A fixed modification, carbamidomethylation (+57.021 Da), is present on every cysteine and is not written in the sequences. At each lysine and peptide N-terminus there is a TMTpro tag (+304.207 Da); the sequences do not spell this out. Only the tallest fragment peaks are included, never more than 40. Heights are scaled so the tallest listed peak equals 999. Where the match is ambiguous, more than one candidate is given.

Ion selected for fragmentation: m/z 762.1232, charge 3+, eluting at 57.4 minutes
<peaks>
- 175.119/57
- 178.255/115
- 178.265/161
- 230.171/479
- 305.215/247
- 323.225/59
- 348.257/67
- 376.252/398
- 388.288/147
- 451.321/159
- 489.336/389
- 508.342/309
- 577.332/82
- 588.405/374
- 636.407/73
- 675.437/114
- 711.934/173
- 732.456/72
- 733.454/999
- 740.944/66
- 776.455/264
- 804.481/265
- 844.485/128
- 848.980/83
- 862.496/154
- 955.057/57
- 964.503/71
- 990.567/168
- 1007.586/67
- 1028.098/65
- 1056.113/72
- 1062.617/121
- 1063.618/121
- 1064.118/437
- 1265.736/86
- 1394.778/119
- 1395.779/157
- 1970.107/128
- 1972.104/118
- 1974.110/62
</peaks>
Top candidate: ALVSEWKEPQGK, very high, 99%
Mods: only the fixed ones; Elemental formula: C86[13C]21H173N19[15N]6O28; Calculated mass: 2283.3409 Da; Intensity explained: 62%; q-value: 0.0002; Source protein: DNA damage-binding protein 1 (Ddb1, Q3U1J4); Location: 485-496; Organism: Mus musculus; Precursor neutral mass: 2283.348 Da
Peak identities: whole tag (305.215); a1 (348.257); b1 (376.252); y1 (451.321); b2 (489.336); y2 (508.342); b3 (588.405); y3 (636.407); b4 (675.437); b7²⁺ (711.934); y4 (733.454); y7²⁺ (740.944); b8²⁺ (776.455); b5 (804.481); y5-H2O (844.485); y9²⁺ (848.980); y5 (862.496); y11²⁺ (955.057); b6 (990.567)

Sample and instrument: Source organism: Mus musculus. The sample: material: heart. Proteolytic enzyme: trypsin. Data were collected with HCD fragmentation on Orbitrap Fusion Lumos.